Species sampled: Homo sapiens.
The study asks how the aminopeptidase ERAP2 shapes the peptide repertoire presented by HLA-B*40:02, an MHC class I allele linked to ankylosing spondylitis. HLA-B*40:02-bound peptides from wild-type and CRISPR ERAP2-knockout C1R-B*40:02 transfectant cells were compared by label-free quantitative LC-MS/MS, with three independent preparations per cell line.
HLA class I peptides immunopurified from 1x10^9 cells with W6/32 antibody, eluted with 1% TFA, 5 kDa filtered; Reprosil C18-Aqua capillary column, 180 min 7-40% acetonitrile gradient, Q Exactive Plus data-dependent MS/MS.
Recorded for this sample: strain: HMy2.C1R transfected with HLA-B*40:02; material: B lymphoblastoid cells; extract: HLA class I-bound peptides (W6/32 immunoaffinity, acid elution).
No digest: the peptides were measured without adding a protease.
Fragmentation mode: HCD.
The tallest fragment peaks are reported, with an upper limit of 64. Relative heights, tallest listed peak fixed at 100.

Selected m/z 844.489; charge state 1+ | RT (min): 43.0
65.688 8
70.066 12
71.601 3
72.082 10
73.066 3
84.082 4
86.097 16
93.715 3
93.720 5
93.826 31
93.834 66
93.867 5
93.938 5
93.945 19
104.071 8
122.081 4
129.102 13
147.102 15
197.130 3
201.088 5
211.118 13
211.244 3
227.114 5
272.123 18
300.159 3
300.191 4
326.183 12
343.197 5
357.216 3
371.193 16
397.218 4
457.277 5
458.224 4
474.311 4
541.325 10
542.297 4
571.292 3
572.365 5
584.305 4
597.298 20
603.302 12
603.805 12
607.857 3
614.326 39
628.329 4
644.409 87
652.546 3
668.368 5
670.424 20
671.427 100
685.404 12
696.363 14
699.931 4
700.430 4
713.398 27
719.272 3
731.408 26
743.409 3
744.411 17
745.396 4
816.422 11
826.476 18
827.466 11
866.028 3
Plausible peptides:
1) AEAVSRVL 0.99
Mods: none | Calculated mass: 843.4814 Da | Explained intensity: 37% | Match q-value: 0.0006 | Protein: Copper transport protein ATOX1 (ATOX1, O00244) | Organism: Homo sapiens | Order taken from the database: A1-E2
Matched peaks: y4 (474.311), y6 (644.409), b2 (201.088), b3 (272.123), b4 (371.193), b5 (458.224), b6 (614.326), b7 (713.398), y4-NH3 (457.277), b6-NH3 (597.298), b7-NH3 (696.363), a4 (343.197), a7 (685.404), precursor-H2O (826.476), precursor-NH3 (827.466), imm V (72.082), imm L/I (86.097)